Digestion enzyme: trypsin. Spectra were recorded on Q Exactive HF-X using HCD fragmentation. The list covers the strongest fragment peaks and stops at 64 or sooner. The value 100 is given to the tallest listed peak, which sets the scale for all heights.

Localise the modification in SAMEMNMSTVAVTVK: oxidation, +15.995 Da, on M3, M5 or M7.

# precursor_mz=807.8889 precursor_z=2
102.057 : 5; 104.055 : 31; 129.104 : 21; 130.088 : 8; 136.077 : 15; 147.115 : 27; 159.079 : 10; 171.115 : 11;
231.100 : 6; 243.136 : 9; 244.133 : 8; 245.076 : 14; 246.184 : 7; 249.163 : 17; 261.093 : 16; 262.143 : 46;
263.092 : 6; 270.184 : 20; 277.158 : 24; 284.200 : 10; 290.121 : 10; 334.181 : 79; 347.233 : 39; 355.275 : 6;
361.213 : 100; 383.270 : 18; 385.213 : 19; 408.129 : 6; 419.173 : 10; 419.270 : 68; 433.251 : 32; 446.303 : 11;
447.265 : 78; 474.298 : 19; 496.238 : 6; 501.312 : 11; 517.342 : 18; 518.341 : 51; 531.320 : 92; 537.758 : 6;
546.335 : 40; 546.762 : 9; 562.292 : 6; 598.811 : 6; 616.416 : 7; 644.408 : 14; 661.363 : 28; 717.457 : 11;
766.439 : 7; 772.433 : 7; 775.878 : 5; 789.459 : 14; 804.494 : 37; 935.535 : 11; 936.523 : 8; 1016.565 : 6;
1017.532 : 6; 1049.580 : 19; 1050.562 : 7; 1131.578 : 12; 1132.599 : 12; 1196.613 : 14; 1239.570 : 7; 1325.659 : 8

b3 at 290.121, y11 at 1196.613 and y12 at 1325.659 can be matched with the modification on M5, but not with it on M3. Localization to M5 is in line with y9 at 935.535 and y10 at 1049.580; localization to M7 is not. Modification site M5, peptide SAMEM(ox)NMSTVAVTVK.

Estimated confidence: high, 99%
Explained peaks: y3 347.233, y8 804.494, immonium M 104.055, y1 147.115, y1-H2O 129.104, internal-VAV 270.184, y10 1049.580, y5 517.342, y11 1196.613, y4 446.303, y9 935.535, y7 717.457, b2 159.079, b3 290.121, y12 1325.659, y1-NH3 130.088, y2 246.184, y6 616.416, internal-MEM(ox) 408.129, y11²⁺ 598.811, immonium E 102.057